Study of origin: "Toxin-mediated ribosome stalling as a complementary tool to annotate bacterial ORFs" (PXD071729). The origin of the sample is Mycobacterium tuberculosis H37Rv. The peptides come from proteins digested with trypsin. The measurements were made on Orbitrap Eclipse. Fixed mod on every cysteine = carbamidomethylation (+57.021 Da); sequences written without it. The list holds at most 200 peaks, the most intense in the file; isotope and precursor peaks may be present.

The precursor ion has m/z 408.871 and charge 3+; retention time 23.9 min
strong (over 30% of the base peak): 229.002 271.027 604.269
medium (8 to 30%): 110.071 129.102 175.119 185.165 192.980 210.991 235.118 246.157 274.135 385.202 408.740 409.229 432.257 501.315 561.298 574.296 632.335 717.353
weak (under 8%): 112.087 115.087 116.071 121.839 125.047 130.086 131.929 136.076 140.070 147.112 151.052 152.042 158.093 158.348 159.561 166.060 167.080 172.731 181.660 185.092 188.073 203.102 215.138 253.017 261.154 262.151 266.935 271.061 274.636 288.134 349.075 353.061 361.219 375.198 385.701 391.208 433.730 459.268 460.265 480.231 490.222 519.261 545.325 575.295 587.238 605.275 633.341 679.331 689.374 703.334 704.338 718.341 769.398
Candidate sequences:
1. QTEPHAEAVSR, very high, 99%
PTMs: none
Elemental formula: C50H81N17O19
Explained intensity: 19%
Bond coverage: 8 of 10
Source protein: Uncharacterized HTH-type transcriptional regulator Rv0767c (Rv0767c, P9WMD7)
Location: 14-24
Observed mass: 1223.591 Da
Order taken from the database: Q1-E3
Annotated peaks: imm. H at 110.071 | imm. R-17 at 112.087 | y1-17 at 158.093 | y1 at 175.119 | y2 at 262.151 | b5-18^2+ at 288.134 | y3 at 361.219 | y7^2+ at 385.202 | y7^2+ 13C at 385.701 | y4 at 432.257 | y8^2+ at 433.730 | y5 at 561.298 | y6 at 632.335 | y6 13C at 633.341 | y7 at 769.398